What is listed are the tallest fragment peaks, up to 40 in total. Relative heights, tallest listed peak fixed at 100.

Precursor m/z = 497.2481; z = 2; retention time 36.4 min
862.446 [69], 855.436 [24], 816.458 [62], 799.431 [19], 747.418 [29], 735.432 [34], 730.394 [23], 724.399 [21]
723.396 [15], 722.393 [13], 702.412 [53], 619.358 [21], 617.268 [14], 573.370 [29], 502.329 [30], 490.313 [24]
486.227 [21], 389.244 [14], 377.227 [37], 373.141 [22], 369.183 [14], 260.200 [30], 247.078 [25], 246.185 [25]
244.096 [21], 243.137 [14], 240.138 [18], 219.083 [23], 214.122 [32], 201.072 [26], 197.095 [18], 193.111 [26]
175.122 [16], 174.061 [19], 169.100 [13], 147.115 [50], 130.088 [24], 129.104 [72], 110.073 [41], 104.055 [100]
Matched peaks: 147.115 [y1+ +K]; 246.185 [y2+ +V]; 377.227 [y3+ +M]; 490.313 [y4+ +I]; 619.358 [y5+ +E]; 747.418 [y6+ +Q]; 862.446 [y7+ +D]; 247.078 [b2+ +MD]; 617.268 [b5+ +QEI]; 129.104 [y1-H2O+]; 130.088 [y1-NH3+]; 730.394 [y6-NH3+]; 219.083 [a2+]; 373.141 [int(DQE)]; 486.227 [int(DQEI)]; 104.055 [M immonium]
Rank 1: MDQEIMVK, almost certain
PTMs: none
Chemical formula: C41H72N10O14S2
Calculated mass: 992.4671 Da
Precursor error: +14.6 ppm
Intensity explained: 49%
Backbone bonds with an ion: 7 of 7
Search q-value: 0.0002
Protein match: Polyribonucleotide nucleotidyltransferase (pnp, A0A1D2KHP7)
Residues: 672-679
Taxon: Brochothrix thermosphacta
Neutral mass: 992.482 Da

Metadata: Experimental condition: material: bacterial cells; medium: meat simulation medium; time: exponential growth phase. Digested with trypsin. Measured on Q Exactive HF-X (HCD).